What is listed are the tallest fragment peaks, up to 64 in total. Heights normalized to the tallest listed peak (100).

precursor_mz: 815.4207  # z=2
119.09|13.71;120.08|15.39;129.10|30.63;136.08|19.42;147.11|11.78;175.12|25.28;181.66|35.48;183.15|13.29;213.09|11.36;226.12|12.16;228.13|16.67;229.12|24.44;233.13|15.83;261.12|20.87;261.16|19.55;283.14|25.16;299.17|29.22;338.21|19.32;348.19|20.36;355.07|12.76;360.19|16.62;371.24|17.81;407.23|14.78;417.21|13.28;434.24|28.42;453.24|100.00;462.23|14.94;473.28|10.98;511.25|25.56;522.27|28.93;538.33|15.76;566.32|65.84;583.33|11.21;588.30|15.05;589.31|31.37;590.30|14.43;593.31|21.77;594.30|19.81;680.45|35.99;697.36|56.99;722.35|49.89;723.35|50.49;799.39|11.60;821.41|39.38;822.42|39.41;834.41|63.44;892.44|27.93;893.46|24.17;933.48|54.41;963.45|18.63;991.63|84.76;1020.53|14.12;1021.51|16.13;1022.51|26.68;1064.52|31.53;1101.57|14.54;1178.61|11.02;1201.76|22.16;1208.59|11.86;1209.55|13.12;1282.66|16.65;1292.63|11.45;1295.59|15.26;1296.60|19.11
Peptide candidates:
#1 [Gln->pyro-Glu]-QLLDLMVHSVYSNK 0.99
Modifications: cyclisation to pyroglutamate on the N-terminus | Formula: C73H116N18O22S | Share of listed intensity explained: 38% | Backbone bonds with an ion: 11 of 13 | From protein: Chaperone protein HtpG (htpG, P9WMJ7) | Residues: 16-29 | Measured neutral mass: 1628.827 Da
Matched peaks:
453.24 → b4
566.32 → b5
834.41 → y7
697.36 → b6
933.48 → b8
1064.52 → y9
589.31 → y10^2
129.10 → y1-H2O
511.25 → y4
348.19 → y3
261.16 → y2
136.08 → imm(Y)
338.21 → b3
1282.66 → b11
538.33 → a5
1101.57 → b10-H2O
1020.53 → b9
147.11 → y1
1292.63 → y11
Apparently also in the isolation window: GGIAYPYVLDVSDAEAVEAFAER [z=3] - y1 175.12, b3 228.13, b4 299.17, b5 462.23, y4 522.27, y5 593.31, b7 722.35

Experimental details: In terms of species, the sample is from Mycobacterium tuberculosis H37Rv. Proteolysis: trypsin. For these measurements the instrument was Orbitrap Eclipse.